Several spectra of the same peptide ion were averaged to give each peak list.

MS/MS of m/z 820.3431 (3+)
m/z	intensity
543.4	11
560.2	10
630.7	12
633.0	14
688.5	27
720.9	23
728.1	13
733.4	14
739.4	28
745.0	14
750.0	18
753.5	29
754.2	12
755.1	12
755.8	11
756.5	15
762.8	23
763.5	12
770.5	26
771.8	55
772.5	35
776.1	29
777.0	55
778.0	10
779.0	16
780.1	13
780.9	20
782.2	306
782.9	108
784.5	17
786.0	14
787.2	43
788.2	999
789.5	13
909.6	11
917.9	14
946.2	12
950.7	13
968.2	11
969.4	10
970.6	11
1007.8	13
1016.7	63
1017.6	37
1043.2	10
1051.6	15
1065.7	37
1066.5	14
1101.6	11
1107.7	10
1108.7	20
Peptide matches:
1. NSKHENEEEYDS[+79.9663]DNKYHLK, probability 0.80
2. NS[+79.9663]KHENEEEYDSDNKYHLK, probability 0.05
Same sequence; the site is what is uncertain.
Assigned peaks for the leading candidate:
* 753.5 = y17+++
* 762.8 = b12-H2O++
* 788.2 = precursor-H3PO4+++
* 1016.7 = y16-H3PO4++
* 1065.7 = y16++

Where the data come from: Source organism: Plasmodium falciparum. Fragmentation: CID. Expect fragment mass errors of up to 0.5 m/z.